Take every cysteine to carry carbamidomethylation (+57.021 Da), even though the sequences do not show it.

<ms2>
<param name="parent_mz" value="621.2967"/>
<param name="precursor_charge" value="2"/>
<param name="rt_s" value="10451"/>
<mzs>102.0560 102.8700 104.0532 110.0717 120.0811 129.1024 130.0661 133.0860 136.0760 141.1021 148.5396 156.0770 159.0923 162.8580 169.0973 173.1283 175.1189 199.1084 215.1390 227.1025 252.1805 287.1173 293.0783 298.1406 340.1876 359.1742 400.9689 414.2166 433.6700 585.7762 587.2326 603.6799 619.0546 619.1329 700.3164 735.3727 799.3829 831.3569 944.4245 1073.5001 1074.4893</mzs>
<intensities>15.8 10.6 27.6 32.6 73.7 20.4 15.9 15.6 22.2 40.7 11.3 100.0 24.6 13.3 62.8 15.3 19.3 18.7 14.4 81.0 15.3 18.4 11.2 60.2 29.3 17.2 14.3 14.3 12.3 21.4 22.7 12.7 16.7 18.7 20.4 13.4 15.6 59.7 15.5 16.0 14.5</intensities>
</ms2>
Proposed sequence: APEIMLNWMH
How sure: near certain
Not ruled out: none
Chemical formula: C56H84N14O14S2
Monoisotopic mass: 1240.5733 Da
Measured neutral mass: 1240.579 Da
Order not shown by the fragments: N7-W8
Matched peaks:
E immonium 102.0560
M immonium 104.0532
H immonium 110.0717
a2 141.1021
y1 156.0770
W immonium 159.0923
b2 169.0973
internal-PE-CO 199.1084
internal-PE 227.1025
y2 287.1173
b3 298.1406
internal-PEI 340.1876
internal-MLN 359.1742
internal-LNW 414.2166
y9 2+ 585.7762
y4 587.2326
y5 700.3164
y6 831.3569
y8 1073.5001

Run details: The sample derives from Homo sapiens. The spectra were recorded with HCD fragmentation.